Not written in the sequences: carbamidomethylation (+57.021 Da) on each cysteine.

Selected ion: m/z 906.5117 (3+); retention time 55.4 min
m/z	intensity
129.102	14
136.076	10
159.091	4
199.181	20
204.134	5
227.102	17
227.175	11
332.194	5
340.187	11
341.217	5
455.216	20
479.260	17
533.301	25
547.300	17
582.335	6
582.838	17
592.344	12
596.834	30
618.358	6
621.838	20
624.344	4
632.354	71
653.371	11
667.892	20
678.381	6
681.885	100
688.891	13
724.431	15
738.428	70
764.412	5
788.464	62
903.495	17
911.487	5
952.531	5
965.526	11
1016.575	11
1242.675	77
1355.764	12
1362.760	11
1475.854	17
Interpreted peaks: 204.134 (y2 +GK), 332.194 (y3 +Q), 479.260 (y4 +F), 592.344 (y5 +L), 788.464 (y7 +PV), 903.495 (y8 +D), 1016.575 (y9 +I), 1242.675 (y11 +PE), 621.838 (y11 2+), 1355.764 (y12 +L), 678.381 (y12 2+), 547.300 (b10 2+), 596.834 (b11 2+ +V), 632.354 (b12 2+ +A), 1362.760 (b13 +V), 681.885 (b13 2+), 1475.854 (b14 +L), 738.428 (b14 2+), 965.526 (b18 2+), 129.102 (y1-H2O), 227.102 (PE internal), 340.187 (LPE internal), 455.216 (PEID internal)
Best candidate: KAGEMLGRHIVAVLPEIDPVLFQGK
Confidence: almost certain, 99%
Mass error: +1.3 ppm
Backbone bonds with an ion: 12 of 24
Protein: N-acetyl-D-glucosamine kinase (NAGK, Q9UJ70)
Position in protein: 237-261
Organism: Homo sapiens
Stretches of unproven order: K1-I10, P15-E16, P19-V20, G24-K25

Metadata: Organism(s): Homo sapiens. Proteolysis was carried out with trypsin. Ion dissociation was performed by HCD.